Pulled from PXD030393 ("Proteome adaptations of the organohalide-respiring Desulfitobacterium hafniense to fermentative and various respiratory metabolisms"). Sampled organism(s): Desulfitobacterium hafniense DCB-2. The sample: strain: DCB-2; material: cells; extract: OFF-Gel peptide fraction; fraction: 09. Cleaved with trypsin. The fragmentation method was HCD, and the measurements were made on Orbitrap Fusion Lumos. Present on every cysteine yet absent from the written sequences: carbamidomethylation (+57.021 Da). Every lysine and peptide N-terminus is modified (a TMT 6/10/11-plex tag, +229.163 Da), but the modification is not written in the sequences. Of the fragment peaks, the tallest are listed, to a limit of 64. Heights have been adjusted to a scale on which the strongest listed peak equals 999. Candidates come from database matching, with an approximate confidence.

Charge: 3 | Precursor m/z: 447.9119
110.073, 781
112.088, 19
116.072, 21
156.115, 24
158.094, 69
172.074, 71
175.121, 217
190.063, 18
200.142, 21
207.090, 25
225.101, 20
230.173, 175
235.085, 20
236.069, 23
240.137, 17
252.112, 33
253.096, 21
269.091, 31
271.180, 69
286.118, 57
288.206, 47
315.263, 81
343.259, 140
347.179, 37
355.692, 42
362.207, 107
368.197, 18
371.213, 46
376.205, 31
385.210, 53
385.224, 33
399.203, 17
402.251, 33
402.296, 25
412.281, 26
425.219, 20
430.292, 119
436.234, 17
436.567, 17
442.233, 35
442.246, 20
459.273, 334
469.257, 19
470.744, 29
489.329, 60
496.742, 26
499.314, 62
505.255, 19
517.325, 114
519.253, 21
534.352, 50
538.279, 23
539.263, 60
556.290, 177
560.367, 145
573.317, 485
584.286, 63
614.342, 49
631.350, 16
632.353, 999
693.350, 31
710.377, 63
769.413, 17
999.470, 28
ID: LSSDHNGNLR
Confidence: secure, 99%
Other candidates: none close
PTMs: only the fixed ones
Molecular formula: C52[13C]4H93N18[15N]O19
Calculated mass: 1340.7000 Da
Error: +10.3 ppm
Bond coverage: 9 of 9
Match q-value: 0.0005
Source protein: L-fucose isomerase_2 domain protein (Dhaf_2628, B8FVE5)
Protein's organism: Desulfitobacterium hafniense
Order taken from the database: none
Ions assigned:
110.073, 781 Imm-H
112.088, 19 Imm-R-NH3
116.072, 21 ?
156.115, 24 ?
158.094, 69 y1-NH3
172.074, 71 internal-NG
175.121, 217 y1
190.063, 18 ?
200.142, 21 ?
207.090, 25 ?
225.101, 20 internal-DH-CO
230.173, 175 intact tag
235.085, 20 ?
236.069, 23 ?
240.137, 17 ?
252.112, 33 internal-HN
253.096, 21 internal-DH
269.091, 31 ?
271.180, 69 y2-NH3
286.118, 57 internal-NGN
288.206, 47 y2
315.263, 81 a1
343.259, 140 b1
347.179, 37 y6-NH3++
355.692, 42 y6++
362.207, 107 ?
368.197, 18 ?
371.213, 46 ?
376.205, 31 b5-H2O++
385.210, 53 b5++
385.224, 33 y3-NH3
399.203, 17 internal-NGNL
402.251, 33 y3
402.296, 25 a2
412.281, 26 b2-H2O
425.219, 20 ?
430.292, 119 b2
436.234, 17 ?
436.567, 17 ?
442.233, 35 b6++
442.246, 20 y4-NH3
459.273, 334 y4
469.257, 19 ?
470.744, 29 b7++
489.329, 60 a3
496.742, 26 ?
499.314, 62 b3-H2O
505.255, 19 ?
517.325, 114 b3
519.253, 21 b8-NH3++
534.352, 50 ?
538.279, 23 ?
539.263, 60 ?
556.290, 177 y5-NH3
560.367, 145 ?
573.317, 485 y5
584.286, 63 ?
614.342, 49 b4-H2O
631.350, 16 ?
632.353, 999 b4
693.350, 31 y6-NH3
710.377, 63 y6
769.413, 17 b5
999.470, 28 y9